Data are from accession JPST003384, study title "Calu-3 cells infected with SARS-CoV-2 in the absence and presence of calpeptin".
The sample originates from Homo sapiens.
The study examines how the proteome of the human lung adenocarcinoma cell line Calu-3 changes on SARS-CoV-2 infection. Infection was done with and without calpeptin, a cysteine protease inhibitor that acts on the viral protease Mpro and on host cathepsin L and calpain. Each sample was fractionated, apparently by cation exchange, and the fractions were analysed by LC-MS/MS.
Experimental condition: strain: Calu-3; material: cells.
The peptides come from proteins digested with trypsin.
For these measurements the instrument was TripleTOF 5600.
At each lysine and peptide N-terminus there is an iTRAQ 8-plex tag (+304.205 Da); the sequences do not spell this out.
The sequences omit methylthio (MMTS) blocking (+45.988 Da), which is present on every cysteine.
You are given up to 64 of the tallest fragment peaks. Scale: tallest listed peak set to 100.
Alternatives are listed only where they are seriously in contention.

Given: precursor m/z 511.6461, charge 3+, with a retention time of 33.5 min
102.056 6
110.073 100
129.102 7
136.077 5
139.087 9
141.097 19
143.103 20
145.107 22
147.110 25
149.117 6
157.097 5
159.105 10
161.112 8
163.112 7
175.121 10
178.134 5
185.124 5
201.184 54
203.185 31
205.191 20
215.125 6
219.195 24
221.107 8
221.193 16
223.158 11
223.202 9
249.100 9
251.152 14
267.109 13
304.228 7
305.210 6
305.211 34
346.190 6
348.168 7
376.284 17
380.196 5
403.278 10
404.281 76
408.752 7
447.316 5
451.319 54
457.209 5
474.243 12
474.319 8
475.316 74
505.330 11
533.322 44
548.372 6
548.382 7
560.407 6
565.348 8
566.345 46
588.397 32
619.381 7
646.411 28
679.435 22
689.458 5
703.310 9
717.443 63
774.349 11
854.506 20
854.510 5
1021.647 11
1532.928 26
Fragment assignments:
451.319 → y1
566.345 → y2
679.435 → y3
408.752 → y4^2
404.281 → b1
475.316 → b2
588.397 → b3
717.443 → b4
854.506 → b5
376.284 → a1
447.316 → a2
560.407 → a3
1532.928 → prec
223.158 → int(HL-CO)
249.100 → int(EH-H2O)
251.152 → int(HL)
267.109 → int(EH)
380.196 → int(IEH)
102.056 → Imm-E
110.073 → Imm-H
305.211 → cleaved tag
Likeliest peptide: VAIEHLDK
Confidence: 0.99
Modifications: only the fixed ones; Elemental formula: C55[13C]14H117N17[15N]2O19; Precursor error: -1.2 ppm; Share of listed intensity explained: 54%; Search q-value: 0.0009; From protein: T-complex protein 1 subunit epsilon (CCT5, P48643); Location: 143-150; Protein's organism: Homo sapiens; Precursor neutral mass: 1531.916 Da; Residues whose order the peaks leave open: none